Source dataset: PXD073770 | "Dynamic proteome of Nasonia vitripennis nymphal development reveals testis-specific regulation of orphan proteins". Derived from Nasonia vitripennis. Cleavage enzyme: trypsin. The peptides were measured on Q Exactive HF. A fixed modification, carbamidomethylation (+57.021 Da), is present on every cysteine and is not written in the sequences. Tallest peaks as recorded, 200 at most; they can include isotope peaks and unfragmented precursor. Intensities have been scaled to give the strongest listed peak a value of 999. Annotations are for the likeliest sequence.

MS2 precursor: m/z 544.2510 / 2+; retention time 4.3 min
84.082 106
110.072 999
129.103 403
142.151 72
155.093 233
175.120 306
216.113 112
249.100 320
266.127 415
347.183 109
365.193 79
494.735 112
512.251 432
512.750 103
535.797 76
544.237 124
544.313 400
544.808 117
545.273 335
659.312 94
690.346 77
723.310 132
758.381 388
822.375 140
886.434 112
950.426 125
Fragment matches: 175.120: y1 +R; 723.310: y6; 822.375: y7 +V; 950.426: y8 +Q; 266.127: b2 +HQ; 365.193: b3 +V; 659.312: y6-CH4SO; 758.381: y7-CH4SO; 886.434: y8-CH4SO; 249.100: b2-NH3; 347.183: b3-H2O; 512.251: precursor-CH4SO^2; 110.072: H immonium; 512.750: precursor-CH4SO^2 iso1
Proposed sequence: HQVTM[+15.9949]NADR, 99%
PTMs: oxidation on M5
Monoisotopic mass: 1086.4876 Da
Share of listed intensity explained: 63%
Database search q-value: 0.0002
Source protein: Aldose 1-epimerase (100118860, A0A7M7H7T3)
Residues: 242-250
Measured neutral mass: 1086.487 Da